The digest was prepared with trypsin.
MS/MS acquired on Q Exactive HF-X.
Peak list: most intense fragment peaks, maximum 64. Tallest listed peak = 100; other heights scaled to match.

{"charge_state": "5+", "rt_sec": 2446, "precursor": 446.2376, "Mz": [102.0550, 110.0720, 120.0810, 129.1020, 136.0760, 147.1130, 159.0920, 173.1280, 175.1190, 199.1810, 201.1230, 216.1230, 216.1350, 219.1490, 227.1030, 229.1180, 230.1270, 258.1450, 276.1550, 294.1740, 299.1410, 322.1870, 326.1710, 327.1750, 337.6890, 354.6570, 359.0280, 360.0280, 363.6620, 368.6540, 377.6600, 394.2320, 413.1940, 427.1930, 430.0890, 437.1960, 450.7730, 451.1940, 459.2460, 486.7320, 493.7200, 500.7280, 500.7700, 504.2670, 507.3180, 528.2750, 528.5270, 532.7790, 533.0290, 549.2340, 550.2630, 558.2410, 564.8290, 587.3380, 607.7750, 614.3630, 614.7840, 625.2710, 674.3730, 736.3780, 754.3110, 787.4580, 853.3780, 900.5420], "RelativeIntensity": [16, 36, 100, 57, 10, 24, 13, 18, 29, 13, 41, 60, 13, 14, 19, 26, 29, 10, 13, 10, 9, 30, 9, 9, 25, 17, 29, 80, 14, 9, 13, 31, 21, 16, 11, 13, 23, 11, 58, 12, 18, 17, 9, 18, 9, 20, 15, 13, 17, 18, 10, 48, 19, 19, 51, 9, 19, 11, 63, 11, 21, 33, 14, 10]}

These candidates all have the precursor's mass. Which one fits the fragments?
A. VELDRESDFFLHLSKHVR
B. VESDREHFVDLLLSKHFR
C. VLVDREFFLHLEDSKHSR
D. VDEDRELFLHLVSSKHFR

Option: B; peptide: VESDREHFVDLLLSKHFR.

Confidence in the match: 99%
Fragment assignments:
* 175.1190 = y1+ +R
* 322.1870 = y2+ +F
* 459.2460 = y3+ +H
* 230.1270 = y3++
* 587.3380 = y4+ +K
* 294.1740 = y4++
* 674.3730 = y5+ +S
* 337.6890 = y5++
* 787.4580 = y6+ +L
* 394.2320 = y6++
* 900.5420 = y7+ +L
* 450.7730 = y7++
* 507.3180 = y8++ +L
* 564.8290 = y9++ +D
* 614.3630 = y10++ +V
* 229.1180 = b2+ +VE
* 853.3780 = b7+
* 427.1930 = b7++
* 500.7280 = b8++ +F
* 550.2630 = b9++ +V
* 607.7750 = b10++ +D
* 201.1230 = a2+
* 216.1350 = internal-SK
* 102.0550 = immonium E
* 110.0720 = immonium H
* 120.0810 = immonium F